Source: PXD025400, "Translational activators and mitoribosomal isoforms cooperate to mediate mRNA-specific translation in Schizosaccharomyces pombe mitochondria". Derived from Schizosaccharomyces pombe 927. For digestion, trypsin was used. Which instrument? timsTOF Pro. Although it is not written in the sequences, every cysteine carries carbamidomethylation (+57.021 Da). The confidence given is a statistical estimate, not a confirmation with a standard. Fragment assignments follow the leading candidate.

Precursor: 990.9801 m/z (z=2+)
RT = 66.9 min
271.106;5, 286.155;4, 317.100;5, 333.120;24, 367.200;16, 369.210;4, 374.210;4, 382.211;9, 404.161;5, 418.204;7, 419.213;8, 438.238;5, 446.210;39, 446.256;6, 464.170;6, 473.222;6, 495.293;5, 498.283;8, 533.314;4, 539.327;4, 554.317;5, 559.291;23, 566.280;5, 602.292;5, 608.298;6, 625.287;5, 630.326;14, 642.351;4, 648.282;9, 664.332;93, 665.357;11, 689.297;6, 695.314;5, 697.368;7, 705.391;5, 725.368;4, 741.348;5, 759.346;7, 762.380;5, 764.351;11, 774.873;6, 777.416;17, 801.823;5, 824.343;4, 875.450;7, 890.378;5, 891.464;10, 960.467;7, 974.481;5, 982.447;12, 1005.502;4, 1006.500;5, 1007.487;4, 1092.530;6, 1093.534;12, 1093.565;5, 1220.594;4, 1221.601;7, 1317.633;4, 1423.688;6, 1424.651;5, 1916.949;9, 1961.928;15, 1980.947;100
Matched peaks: y3 +YGK = 367.200; y4 +A = 438.238; y6 +PE = 664.332; y7 +L = 777.416; y8 +N = 891.464; y9 +N = 1005.502; y10 +S = 1092.530; y11 +Q = 1220.594; b3 +M[Oxidation]GQ = 333.120; b4 +I = 446.210; b5 +I = 559.291; b6 +A = 630.326; b12 = 1317.633; y11-NH3++ = 602.292; b4-CH4SO = 382.211; b5-CH4SO = 495.293; b7-CH4SO = 697.368; precursor-NH3++ = 982.447; precursor = 1980.947; y9 isotope = 1006.500
Best match: M[Oxidation]GQIIAMQSNNLPEAYGK
Probability correct: 99%
Competing matches: nothing close
PTMs: oxidation on M1
Intensity explained: 60%
Protein: ABC1 family protein C10F6.14c (SPAC10F6.14c, O42653)
Protein positions: 127-144